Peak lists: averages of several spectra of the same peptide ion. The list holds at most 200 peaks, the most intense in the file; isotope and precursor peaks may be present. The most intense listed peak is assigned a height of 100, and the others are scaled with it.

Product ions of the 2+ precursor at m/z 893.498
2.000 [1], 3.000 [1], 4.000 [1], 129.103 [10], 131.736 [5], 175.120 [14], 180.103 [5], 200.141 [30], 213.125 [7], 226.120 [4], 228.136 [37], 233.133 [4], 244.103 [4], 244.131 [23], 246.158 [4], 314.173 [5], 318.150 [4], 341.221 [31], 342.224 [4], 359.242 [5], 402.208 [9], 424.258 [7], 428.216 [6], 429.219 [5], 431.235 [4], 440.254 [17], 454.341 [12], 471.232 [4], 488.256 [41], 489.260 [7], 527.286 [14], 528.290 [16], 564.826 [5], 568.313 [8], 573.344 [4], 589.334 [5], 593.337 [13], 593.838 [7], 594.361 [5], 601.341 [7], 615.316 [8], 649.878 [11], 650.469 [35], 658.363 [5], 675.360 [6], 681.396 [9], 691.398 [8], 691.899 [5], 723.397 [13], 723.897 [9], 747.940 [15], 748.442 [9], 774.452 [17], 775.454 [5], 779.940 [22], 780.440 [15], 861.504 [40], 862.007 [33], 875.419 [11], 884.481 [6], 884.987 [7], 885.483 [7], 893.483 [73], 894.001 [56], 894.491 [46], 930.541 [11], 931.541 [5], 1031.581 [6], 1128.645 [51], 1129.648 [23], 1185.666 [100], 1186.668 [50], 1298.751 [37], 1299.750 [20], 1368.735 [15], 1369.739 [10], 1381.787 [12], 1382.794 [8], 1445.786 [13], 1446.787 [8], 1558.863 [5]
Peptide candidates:
* NILM[Oxidation]IGPTGVGKTEIAR (0.99)
PTMs: oxidation on M4 | Calculated mass: 1784.9819 Da | Matched intensity: 60% | Source protein: ATP-dependent protease ATPase subunit HslU (hslU, P0A6H5) | Species: Escherichia coli | Order not shown by the fragments: N1-I2, P7-T8, G9-V10, G11-K12, T13-E14
Interpreted peaks:
y(1)	175.120
a(2)	200.141
b(2)	228.136
y(2)	246.158
internal EIA	314.173
internal M[Oxidation]IG	318.150
b(3)	341.221
b(3) isotope	342.224
y(3)	359.242
b(4)-CH4SO	424.258
internal LM[Oxidation]IG	431.235
b(4)-NH3	471.232
b(4)	488.256
b(4) isotope	489.260
y(11)++	564.826
a(5)	573.344
y(5)	589.334
y(12)++	593.337
y(12)++ isotope	593.838
b(6)-CH4SO	594.361
b(5)	601.341
b(6)	658.363
y(14)-CH4SO++	691.398
y(14)-CH4SO++ isotope	691.899
y(14)++	723.397
y(14)++ isotope	723.897
y(15)-CH4SO++	747.940
y(15)-CH4SO++ isotope	748.442
y(7)	774.452
y(7) isotope	775.454
y(15)++	779.940
y(15)++ isotope	780.440
parent-CH4SO++	861.504
parent-CH4SO++ isotope	862.007
parent-NH3++	884.987
parent-NH3++ isotope	885.483
y(9)	930.541
y(9) isotope	931.541
y(11)	1128.645
y(11) isotope	1129.648
y(12)	1185.666
y(12) isotope	1186.668
y(14)-CH4SO	1381.787
y(14)-CH4SO isotope	1382.794
y(14)	1445.786
y(14) isotope	1446.787
y(15)	1558.863

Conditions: Derived from Escherichia coli. Spectra were acquired by HCD fragmentation.